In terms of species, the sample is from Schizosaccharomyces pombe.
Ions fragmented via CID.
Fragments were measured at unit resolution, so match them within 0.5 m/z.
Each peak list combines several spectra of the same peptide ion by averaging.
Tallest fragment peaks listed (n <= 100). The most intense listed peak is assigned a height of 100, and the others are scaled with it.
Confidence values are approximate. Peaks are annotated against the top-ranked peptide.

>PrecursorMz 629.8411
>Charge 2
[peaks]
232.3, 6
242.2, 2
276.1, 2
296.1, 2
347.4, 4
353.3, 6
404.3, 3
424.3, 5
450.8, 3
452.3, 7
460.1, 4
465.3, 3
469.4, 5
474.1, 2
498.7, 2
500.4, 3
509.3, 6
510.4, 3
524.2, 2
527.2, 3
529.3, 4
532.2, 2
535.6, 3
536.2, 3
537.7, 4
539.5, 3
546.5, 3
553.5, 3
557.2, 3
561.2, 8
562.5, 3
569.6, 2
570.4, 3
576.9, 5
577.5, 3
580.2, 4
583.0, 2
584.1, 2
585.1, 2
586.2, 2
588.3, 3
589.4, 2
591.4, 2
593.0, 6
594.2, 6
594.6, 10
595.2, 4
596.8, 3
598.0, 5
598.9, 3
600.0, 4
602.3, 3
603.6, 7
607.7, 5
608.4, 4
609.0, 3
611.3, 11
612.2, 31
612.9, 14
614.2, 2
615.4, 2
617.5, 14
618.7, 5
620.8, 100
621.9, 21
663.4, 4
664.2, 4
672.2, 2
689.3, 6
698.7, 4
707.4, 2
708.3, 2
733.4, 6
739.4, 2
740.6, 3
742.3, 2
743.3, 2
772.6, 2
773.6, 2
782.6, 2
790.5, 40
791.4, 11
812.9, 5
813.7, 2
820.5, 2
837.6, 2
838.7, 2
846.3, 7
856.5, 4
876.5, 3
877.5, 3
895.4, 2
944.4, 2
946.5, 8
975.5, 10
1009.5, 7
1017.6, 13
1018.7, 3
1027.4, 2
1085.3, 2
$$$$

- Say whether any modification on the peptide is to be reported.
  No, none to report.

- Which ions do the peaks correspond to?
  232.3 y2+ +GR, 561.2 y5+ +TLD, 689.3 y6+ +Q, 790.5 y7+ +T, 946.5 y9+ +GV, 1017.6 y10+ +A, 242.2 b2+ +QI, 469.4 b5+ +AGV, 570.4 b6+ +T, 353.3 b4-NH3+, 452.3 b5-NH3+, 1009.5 b10-H2O+, 620.8 parent-H2O++, 791.4 y7+ iso1, 1018.7 y10+ iso1

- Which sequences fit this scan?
  QIAGVTQTLDGR
Confidence: 99%

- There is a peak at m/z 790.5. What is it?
  m/z 790.5 corresponds to y7+, i.e. the last 7 residues (TQTLDGR), charge 1+.

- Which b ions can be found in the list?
  b2, b5 and b6.